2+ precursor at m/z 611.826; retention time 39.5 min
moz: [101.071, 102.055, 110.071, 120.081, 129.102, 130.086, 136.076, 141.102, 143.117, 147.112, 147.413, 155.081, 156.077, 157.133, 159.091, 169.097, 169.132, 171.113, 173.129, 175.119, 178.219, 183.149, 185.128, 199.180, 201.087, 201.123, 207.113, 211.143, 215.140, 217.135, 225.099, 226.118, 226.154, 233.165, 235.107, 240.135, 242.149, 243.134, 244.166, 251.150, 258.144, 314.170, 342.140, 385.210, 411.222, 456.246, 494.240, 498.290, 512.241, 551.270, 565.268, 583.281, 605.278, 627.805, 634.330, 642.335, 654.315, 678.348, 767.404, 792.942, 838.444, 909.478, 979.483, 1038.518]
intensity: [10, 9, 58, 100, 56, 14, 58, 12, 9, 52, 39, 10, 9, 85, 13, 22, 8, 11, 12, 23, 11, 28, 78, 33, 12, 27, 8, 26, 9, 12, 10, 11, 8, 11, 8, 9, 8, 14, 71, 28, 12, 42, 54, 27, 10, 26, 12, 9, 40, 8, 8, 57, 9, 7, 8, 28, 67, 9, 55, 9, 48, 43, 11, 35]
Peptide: ALEAALAAGLHDA
Certainty: confident, 99%
Modifications: none; Matched intensity: 50%; Bonds covered: 8 of 12; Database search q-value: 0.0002; Neutral mass: 1221.637 Da
Peaks accounted for: a_2 at 157.133, b_2 at 185.128, y_7 at 654.315, H immonium at 110.071, y_6 at 583.281, y_8 at 767.404, y_3 at 342.140, y_9 at 838.444, y_10 at 909.478, b_3 at 314.170, y_5 at 512.241, y_11 at 1038.518, int(LH) at 251.150, b_4 at 385.210, b_5 at 456.246, int(LE) at 243.134, int(EA) at 201.087, y_5-H2O at 494.240, int(GL) at 171.113, int(GL-CO) at 143.117, int(LE-CO) at 215.140, E immonium at 102.055, y_6-H2O at 565.268, int(AGL) at 242.149

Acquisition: Recorded for this sample: run type: standard; material: synthetic tryptic peptide pool. Instrument: Orbitrap Fusion ETD, HCD. The peptides are synthetic standards.